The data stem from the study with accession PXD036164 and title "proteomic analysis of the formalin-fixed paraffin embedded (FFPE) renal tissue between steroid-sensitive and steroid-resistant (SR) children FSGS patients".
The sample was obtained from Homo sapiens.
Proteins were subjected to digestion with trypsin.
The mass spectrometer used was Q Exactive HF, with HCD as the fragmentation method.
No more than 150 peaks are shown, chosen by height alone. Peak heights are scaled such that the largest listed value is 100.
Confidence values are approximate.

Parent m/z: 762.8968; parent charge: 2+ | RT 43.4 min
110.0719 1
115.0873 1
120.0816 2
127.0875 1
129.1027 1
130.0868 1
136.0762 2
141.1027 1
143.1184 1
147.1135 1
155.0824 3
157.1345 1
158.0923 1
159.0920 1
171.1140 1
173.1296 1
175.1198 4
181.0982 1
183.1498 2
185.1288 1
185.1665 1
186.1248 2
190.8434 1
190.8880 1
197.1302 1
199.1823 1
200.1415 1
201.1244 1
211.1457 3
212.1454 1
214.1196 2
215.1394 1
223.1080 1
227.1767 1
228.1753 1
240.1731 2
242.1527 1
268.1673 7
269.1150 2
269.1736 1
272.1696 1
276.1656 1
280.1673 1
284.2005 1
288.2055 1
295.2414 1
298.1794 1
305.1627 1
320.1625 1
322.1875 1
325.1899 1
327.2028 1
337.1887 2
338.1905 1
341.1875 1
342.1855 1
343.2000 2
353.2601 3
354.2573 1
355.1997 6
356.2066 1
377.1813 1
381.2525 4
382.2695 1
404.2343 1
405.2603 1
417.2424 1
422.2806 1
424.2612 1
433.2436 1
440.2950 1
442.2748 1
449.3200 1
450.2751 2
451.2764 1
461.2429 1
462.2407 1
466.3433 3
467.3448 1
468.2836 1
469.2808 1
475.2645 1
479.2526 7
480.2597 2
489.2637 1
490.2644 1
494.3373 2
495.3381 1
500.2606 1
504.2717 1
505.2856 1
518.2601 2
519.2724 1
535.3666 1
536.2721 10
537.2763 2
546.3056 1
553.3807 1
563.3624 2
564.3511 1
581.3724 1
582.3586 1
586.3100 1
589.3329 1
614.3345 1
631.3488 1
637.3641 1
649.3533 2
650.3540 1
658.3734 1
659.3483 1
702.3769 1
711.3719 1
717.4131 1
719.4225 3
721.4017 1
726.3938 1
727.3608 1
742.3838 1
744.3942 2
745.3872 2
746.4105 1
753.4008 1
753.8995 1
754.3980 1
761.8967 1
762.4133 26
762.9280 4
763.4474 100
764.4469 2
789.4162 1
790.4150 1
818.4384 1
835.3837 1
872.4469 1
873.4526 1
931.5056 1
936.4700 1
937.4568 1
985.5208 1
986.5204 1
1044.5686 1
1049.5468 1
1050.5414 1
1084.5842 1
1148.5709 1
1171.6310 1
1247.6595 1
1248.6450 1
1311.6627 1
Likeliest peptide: [+57.0215]-GVYVLM[+15.9949]SGLDLER, 35%; else another sequence or form, 65%
Observed mass: 1523.779 Da
Peak identities:
y1 175.1198
y3 417.2424
y6 702.3769
y7 789.4162
y9 1049.5468
y11 1311.6627
b2 214.1196
b3 377.1813
b5 589.3329
y1-NH3 158.0923
y8-CH4SO 872.4469
y11-CH4SO 1247.6595
a2 186.1248
immonium Y 136.0762
y7 M+1 790.4150
y8-CH4SO M+1 873.4526
y9 M+1 1050.5414